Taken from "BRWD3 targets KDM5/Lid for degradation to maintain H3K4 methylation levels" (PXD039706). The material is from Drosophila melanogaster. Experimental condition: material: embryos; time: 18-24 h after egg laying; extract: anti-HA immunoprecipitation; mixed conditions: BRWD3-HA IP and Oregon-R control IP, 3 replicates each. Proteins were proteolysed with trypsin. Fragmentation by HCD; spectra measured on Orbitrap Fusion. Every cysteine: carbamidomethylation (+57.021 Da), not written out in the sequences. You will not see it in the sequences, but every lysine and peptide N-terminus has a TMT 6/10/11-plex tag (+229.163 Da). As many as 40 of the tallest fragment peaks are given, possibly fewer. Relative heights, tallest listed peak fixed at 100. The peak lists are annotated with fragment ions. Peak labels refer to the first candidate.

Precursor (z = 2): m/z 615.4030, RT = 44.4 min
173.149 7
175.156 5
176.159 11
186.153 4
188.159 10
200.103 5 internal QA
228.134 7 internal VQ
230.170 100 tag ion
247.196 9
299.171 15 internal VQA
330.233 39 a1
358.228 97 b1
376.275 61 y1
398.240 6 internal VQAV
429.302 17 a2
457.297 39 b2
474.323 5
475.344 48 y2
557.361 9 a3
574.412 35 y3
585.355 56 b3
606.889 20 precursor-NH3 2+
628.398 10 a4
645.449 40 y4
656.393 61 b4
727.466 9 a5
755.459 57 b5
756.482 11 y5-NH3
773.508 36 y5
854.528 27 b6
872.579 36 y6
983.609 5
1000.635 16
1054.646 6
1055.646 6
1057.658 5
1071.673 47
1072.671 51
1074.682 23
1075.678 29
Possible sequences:
1. QVQAVVK (secure, 99%)
Mods: only the fixed ones
Calculated mass: 1228.7909 Da
Bonds covered: 6 of 6
From protein: Elongation factor 1-gamma (eEF1gamma, Q9NJH0)